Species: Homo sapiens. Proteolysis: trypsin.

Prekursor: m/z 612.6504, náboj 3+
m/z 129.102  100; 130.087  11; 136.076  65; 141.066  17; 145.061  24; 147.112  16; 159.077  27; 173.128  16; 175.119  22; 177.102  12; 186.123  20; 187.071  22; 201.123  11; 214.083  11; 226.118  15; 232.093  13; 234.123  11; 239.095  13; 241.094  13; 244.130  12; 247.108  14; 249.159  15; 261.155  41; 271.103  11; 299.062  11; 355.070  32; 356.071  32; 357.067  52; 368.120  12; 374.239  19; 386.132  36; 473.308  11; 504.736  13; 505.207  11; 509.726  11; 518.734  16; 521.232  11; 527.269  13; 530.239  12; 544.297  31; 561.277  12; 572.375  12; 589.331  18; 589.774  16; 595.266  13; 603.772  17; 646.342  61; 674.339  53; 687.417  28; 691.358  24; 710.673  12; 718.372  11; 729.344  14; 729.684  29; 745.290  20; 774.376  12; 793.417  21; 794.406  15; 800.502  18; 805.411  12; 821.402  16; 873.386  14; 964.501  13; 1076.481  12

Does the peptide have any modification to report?
Negative.

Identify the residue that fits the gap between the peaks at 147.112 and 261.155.
Spacing 114.043 -> asparagine (N), residue mass 114.043.

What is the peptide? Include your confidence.
GEGKDEEKYIDVVINK, probability 0.99

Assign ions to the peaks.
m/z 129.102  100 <y1-H2O>; 130.087  11 <y1-NH3>; 136.076  65 <immonium Y>; 141.066  17 <?>; 145.061  24 <?>; 147.112  16 <y1>; 159.077  27 <a2>; 173.128  16 <?>; 175.119  22 <?>; 177.102  12 <?>; 186.123  20 <?>; 187.071  22 <b2>; 201.123  11 <?>; 214.083  11 <?>; 226.118  15 <?>; 232.093  13 <?>; 234.123  11 <?>; 239.095  13 <?>; 241.094  13 <?>; 244.130  12 <y2-NH3>; 247.108  14 <?>; 249.159  15 <?>; 261.155  41 <y2>; 271.103  11 <?>; 299.062  11 <?>; 355.070  32 <?>; 356.071  32 <?>; 357.067  52 <?>; 368.120  12 <?>; 374.239  19 <y3>; 386.132  36 <?>; 473.308  11 <y4>; 504.736  13 <?>; 505.207  11 <?>; 509.726  11 <b9-H2O^2>; 518.734  16 <b9^2>; 521.232  11 <?>; 527.269  13 <?>; 530.239  12 <?>; 544.297  31 <?>; 561.277  12 <?>; 572.375  12 <y5>; 589.331  18 <?>; 589.774  16 <?>; 595.266  13 <?>; 603.772  17 <?>; 646.342  61 <?>; 674.339  53 <?>; 687.417  28 <?>; 691.358  24 <?>; 710.673  12 <?>; 718.372  11 <?>; 729.344  14 <?>; 729.684  29 <?>; 745.290  20 <b7>; 774.376  12 <?>; 793.417  21 <?>; 794.406  15 <?>; 800.502  18 <?>; 805.411  12 <?>; 821.402  16 <?>; 873.386  14 <b8>; 964.501  13 <?>; 1076.481  12 <?>

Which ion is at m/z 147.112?
m/z 147.112 is labelled y1, which refers to the last residue (K), charge 1+.

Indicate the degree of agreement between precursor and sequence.
Error -1.0 ppm vs. calculated m/z 612.6510.